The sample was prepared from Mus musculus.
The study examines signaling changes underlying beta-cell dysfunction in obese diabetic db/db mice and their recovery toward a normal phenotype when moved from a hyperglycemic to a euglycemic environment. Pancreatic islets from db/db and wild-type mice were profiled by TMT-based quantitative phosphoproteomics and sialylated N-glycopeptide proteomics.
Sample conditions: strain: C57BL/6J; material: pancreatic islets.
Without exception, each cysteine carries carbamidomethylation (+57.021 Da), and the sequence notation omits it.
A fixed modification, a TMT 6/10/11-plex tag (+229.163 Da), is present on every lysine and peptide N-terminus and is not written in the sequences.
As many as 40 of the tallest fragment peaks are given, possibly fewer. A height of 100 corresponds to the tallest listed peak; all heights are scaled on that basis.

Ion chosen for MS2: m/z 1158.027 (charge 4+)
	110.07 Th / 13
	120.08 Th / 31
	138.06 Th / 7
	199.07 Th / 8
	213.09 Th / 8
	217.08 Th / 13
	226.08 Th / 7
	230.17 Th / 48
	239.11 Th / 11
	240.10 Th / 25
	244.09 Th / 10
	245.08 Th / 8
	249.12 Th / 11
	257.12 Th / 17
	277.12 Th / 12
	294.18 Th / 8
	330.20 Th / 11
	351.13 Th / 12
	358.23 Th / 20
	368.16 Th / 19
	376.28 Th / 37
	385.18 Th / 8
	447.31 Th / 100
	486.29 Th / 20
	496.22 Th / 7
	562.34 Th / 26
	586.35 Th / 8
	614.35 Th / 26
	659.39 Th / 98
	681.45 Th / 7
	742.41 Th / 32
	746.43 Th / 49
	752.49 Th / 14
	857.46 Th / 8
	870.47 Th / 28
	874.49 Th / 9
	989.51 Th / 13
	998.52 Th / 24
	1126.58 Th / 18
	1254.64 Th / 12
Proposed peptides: none found